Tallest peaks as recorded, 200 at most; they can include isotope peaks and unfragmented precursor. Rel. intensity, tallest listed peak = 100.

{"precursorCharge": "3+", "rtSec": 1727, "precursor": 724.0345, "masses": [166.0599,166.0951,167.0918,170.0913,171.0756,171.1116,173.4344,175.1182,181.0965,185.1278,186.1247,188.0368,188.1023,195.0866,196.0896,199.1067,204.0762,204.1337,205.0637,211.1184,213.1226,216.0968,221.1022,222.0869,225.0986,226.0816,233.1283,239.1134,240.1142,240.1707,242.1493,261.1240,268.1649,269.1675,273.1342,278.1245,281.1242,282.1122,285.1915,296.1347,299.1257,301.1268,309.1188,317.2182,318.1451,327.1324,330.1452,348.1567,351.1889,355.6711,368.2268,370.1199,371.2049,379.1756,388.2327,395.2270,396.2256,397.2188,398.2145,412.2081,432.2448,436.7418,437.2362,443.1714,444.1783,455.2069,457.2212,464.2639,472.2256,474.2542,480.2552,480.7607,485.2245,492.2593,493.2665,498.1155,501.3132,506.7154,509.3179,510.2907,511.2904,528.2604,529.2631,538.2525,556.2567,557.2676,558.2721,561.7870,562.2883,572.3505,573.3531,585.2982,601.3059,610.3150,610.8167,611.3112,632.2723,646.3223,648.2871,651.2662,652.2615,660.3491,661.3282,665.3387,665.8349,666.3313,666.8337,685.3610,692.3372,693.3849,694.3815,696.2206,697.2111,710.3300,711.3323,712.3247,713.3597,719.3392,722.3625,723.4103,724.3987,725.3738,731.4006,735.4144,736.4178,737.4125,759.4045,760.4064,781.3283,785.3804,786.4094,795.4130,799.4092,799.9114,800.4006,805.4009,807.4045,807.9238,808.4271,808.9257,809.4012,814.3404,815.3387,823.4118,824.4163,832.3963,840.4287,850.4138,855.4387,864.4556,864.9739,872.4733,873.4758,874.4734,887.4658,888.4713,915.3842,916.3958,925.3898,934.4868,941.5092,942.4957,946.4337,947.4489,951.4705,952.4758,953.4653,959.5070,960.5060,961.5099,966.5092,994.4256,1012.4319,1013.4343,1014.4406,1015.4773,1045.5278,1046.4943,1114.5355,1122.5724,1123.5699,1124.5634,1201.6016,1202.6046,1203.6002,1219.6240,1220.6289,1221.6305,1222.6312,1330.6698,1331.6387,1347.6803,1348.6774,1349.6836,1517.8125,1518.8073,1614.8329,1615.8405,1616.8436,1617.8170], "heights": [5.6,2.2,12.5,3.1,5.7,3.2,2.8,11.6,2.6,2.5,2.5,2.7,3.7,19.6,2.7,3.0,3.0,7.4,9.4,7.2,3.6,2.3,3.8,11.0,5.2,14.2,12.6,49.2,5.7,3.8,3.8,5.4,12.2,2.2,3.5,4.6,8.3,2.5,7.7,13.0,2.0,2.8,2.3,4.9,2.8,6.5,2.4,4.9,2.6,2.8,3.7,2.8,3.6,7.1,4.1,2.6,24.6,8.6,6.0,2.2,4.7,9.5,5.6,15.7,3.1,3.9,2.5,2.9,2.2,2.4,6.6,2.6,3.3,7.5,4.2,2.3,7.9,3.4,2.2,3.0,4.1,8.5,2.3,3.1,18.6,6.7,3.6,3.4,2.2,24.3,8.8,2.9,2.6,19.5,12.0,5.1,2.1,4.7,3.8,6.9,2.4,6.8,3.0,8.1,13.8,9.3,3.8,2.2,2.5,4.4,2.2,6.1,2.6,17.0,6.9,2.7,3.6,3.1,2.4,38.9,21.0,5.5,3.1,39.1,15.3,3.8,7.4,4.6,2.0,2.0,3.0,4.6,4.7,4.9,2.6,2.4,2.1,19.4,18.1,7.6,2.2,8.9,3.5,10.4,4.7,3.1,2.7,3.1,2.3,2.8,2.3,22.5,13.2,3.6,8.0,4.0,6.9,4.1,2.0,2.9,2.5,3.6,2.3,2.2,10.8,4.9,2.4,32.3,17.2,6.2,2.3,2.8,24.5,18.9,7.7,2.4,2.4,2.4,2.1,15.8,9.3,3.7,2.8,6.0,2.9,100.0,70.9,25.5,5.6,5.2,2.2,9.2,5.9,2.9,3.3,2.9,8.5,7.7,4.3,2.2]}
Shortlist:
  THGM[+15.9949]LPGLQPYSHYALNVR, high
Mods: oxidation on M4; Chemical formula: C97H148N28O27S; Calculated monoisotopic mass: 2169.0789 Da; Intensity explained: 67%; Bonds covered: 16 of 18; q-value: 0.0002; Taxon: Mus musculus; Precursor neutral mass: 2169.082 Da; Residues whose order the peaks leave open: T1-H2, N17-V18
What each peak is: 167.0918 (int(HG-CO)); 171.1116 (int(GL)); 175.1182 (y1); 185.1278 (int(AL)); 195.0866 (int(HG)); 196.0896 (int(HG) isotope); 205.0637 (int(GM[+15.9949])); 211.1184 (a2); 221.1022 (b2-H2O); 222.0869 (b4 2+); 225.0986 (int(SH)); 233.1283 (int(PY-CO)); 239.1134 (b2); 240.1142 (b2 isotope); 242.1493 (int(LQ)); 261.1240 (int(PY)); 268.1649 (int(LPG)); 269.1675 (int(LPG) isotope); 273.1342 (int(HY-CO)); 278.1245 (b3-H2O); 296.1347 (b3); 301.1268 (int(HY)); 330.1452 (int(PYS-H2O)); 348.1567 (int(PYS)); 355.6711 (b7 2+); 371.2049 (y3-NH3); 388.2327 (y3); 396.2256 (int(PGLQ)); 412.2081 (b8 2+); 436.7418 (y7 2+); 443.1714 (b4); 444.1783 (b4 isotope); 455.2069 (int(HGM[+15.9949]L)); 480.2552 (y8 2+); 480.7607 (y8 2+ isotope); 492.2593 (b5-CH4SO); 493.2665 (b5-CH4SO isotope); 501.3132 (y4); 528.2604 (a5); 529.2631 (a5 isotope); 556.2567 (b5); 561.7870 (y9 2+); 562.2883 (y9 2+ isotope); 572.3505 (y5); 573.3531 (y5 isotope); 601.3059 (y10-H2O 2+); 610.3150 (y10 2+); 610.8167 (y10 2+ isotope); 665.3387 (y11-H2O 2+); 665.8349 (y11-NH3 2+); 666.3313 (y11-NH3 2+ isotope); 666.8337 (y11-NH3 2+ 2nd isotope); 710.3300 (b7); 711.3323 (b7 isotope); 735.4144 (y6); 736.4178 (y6 isotope); 759.4045 (y13 2+); 795.4130 (a8); 799.4092 (y14-NH3 2+); 799.9114 (y14-NH3 2+ isotope); 805.4009 (b8-H2O); 807.9238 (y14 2+); 808.4271 (y14 2+ isotope); 808.9257 (y14 2+ 2nd isotope); 823.4118 (b8); 824.4163 (b8 isotope); 855.4387 (y7-NH3); 864.4556 (y15 2+); 872.4733 (y7); 873.4758 (y7 isotope); 874.4734 (y7 2nd isotope); 951.4705 (b9); 952.4758 (b9 isotope); 959.5070 (y8); 960.5060 (y8 isotope); 961.5099 (y8 2nd isotope); 1122.5724 (y9); 1123.5699 (y9 isotope); 1124.5634 (y9 2nd isotope); 1201.6016 (y10-H2O); 1202.6046 (y10-NH3); 1203.6002 (y10-NH3 isotope); 1219.6240 (y10); 1220.6289 (y10 isotope); 1221.6305 (y10 2nd isotope); 1222.6312 (y10 3rd isotope); 1347.6803 (y11); 1348.6774 (y11 isotope); 1349.6836 (y11 2nd isotope); 1614.8329 (y14); 1615.8405 (y14 isotope); 1616.8436 (y14 2nd isotope)

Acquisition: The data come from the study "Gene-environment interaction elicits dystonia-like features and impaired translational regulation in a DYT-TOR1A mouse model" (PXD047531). The material is from Mus musculus. Recorded for this sample: material: cerebral cortex; treatment: naive (no nerve injury); fraction: 5. The enzyme used for digestion was trypsin. Note that the data were acquired on Orbitrap Fusion with HCD fragmentation.